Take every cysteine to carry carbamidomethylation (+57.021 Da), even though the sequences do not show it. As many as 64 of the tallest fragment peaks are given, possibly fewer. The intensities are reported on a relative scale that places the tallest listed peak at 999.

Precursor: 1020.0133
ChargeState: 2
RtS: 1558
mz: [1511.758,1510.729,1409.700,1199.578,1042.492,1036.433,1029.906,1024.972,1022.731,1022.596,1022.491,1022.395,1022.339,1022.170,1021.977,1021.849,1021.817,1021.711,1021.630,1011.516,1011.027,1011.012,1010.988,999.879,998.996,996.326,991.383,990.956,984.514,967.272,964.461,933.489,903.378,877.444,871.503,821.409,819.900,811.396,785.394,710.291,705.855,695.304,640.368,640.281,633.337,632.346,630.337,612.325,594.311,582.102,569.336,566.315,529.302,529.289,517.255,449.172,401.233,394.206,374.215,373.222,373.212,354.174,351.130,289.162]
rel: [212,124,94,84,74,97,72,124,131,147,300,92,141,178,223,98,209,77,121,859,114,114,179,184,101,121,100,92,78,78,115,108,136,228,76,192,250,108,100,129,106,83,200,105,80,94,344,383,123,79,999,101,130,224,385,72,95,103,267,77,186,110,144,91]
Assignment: SSLIQTPNQSSQQAPVTPR
Confidence: 0.90
PTMs: none
Theoretical neutral mass: 2038.0443 Da
Precursor error: -15.8 ppm
Intensity explained: 35%
Backbone bonds with an ion: 6 of 18
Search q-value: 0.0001
Neutral mass: 2038.012 Da
Fragment annotation: 373.222: y3; 401.233: b4; 529.302: b5; 569.336: y5; 612.325: b6-18; 630.337: b6; 640.368: y6; 811.396: y15-17^2; 819.900: y15^2; 1011.027: precursor-18^2; 1011.516: precursor-17^2; 1409.700: y13; 1510.729: y14

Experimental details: Recorded for this sample: organism: Macaca fascicularis; material: sperm. Digestion enzyme: trypsin. MS/MS acquired on timsTOF Pro.